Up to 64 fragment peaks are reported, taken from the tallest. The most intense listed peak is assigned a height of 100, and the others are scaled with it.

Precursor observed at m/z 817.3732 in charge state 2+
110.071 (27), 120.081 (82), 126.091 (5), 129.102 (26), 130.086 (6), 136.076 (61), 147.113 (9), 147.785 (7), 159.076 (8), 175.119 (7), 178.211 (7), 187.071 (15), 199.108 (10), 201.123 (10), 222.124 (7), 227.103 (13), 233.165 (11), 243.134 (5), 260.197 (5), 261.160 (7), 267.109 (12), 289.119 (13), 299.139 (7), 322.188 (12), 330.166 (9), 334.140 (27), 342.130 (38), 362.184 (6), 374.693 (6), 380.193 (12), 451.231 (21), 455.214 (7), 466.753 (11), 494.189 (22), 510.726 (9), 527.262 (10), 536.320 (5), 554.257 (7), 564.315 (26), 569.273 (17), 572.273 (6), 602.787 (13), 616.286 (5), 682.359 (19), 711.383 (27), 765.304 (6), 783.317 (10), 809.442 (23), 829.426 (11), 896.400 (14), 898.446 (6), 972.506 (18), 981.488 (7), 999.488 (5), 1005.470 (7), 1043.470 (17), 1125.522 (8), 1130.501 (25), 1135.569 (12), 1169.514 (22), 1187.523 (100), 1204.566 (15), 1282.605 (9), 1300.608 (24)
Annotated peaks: none
Top candidate: unknown
Measured neutral mass: 1632.732 Da

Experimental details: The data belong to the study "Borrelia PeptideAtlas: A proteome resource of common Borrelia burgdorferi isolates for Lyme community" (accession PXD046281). Sample from Borreliella burgdorferi. Recorded for this sample: run type: fraction series; strain: B31-5A4; extract: total proteome, high pH reversed-phase fractionation; fraction: fraction 6.